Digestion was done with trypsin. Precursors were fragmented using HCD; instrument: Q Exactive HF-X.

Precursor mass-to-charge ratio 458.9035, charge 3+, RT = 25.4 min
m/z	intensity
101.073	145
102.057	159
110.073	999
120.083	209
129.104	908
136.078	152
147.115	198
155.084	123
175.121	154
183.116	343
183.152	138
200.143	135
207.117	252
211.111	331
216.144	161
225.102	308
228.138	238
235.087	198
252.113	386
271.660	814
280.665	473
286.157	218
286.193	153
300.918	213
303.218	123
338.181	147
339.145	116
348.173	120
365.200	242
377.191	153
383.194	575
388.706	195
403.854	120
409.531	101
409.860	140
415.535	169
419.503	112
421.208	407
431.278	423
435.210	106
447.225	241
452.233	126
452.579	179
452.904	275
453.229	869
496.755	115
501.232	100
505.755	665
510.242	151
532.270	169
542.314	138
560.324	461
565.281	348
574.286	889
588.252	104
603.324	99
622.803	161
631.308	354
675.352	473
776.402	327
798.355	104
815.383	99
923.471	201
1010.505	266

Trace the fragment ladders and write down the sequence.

In neutral form, the 3+ precursor at m/z 458.9035 has a mass of 1373.689 Da.

y series, C-terminal end first, starting from the mass of water plus a proton (19.018):
y1 147.115: +128.097 = K
y2 303.218: +156.103 = R
y3 431.278: +128.060 = Q
y4 560.324: +129.046 = E
y5 675.352: +115.028 = D
y6 776.402: +101.050 = T
y7 923.471: +147.069 = F
y8 1010.505: +87.034 = S
The gap from the last y ion to the whole peptide (MH+) is 364.19, which corresponds to an open gap

The b series is read from the N-terminus and starts from a proton (1.007):
b2 228.138: +227.131 = a gap (could be A + R, or L/I + N, or Q + V, in either order)
b3 365.200: +137.062 = H
b4 452.233: +87.033 = S
b ion 815.383: +363.150 = an open gap

Combined: <227.131>HSFTDEQRK. These steps give only the mass of each gap.

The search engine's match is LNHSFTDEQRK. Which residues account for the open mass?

LN accounts for the 227.131 gap (calc. 227.127).
Peptide mass: 1373.669 Da (calculated).

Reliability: 99%
Fragment ions:
ion	m/z
immonium H	110.073
y1-H2O	129.104
y9++	574.286
precursor-NH3+++	453.229
y4-H2O++	271.660
y8++	505.755
y9+++	383.194
y5	675.352
y4++	280.665
y4	560.324
y3	431.278
y10+++	421.208
internal NH	252.113
y10++	631.308
y9-H2O++	565.281
b2-NH3	211.111
y6	776.402
internal HS	225.102
precursor-H2O+++	452.904
y8	1010.505
b3	365.200
b2	228.138
immonium F	120.083
y7	923.471
y1	147.115
y6++	388.706
y3++	216.144
immonium E	102.057
y2-NH3	286.193
y5++	338.181
immonium Q	101.073
y4-H2O	542.314
a2	200.143
b4	452.233
y2	303.218
b3-NH3	348.173
internal NHS	339.145
y8-H2O++	496.755
b7-NH3	798.355
b7	815.383